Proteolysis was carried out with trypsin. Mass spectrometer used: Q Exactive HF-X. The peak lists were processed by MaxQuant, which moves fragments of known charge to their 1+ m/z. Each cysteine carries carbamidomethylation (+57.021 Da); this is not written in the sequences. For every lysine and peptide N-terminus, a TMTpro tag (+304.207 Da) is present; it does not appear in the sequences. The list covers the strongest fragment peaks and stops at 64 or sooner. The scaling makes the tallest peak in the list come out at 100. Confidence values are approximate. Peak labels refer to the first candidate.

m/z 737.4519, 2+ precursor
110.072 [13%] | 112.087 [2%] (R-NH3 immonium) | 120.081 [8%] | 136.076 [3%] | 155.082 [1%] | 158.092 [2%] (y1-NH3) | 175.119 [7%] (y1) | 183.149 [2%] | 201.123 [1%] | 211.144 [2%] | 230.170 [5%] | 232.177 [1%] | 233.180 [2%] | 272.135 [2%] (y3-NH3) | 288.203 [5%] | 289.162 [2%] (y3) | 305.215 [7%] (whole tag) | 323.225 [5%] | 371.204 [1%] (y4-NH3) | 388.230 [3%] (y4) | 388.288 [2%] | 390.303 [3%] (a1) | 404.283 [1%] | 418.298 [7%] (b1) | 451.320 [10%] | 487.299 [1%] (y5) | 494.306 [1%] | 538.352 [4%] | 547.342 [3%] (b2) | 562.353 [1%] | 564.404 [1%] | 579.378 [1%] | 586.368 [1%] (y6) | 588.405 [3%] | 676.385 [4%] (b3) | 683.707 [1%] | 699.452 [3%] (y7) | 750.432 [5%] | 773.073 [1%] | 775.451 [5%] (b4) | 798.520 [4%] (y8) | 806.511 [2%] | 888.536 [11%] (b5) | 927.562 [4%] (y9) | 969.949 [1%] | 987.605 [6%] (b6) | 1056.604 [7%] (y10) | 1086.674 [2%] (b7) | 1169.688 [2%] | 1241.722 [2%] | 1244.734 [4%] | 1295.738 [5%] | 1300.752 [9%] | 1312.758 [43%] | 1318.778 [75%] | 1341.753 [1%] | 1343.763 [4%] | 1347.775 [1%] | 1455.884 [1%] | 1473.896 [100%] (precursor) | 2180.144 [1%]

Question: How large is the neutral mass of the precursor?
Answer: 1472.889 Da, i.e. (m/z − 1.00728) × 2.

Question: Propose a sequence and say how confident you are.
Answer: LEEVLVVVGGR
Estimated probability: 99%
Could also be: none

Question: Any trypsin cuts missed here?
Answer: Zero.

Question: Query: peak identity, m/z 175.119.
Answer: The peak at m/z 175.119 is assigned to y1, which represents the last residue (R), charge 1+.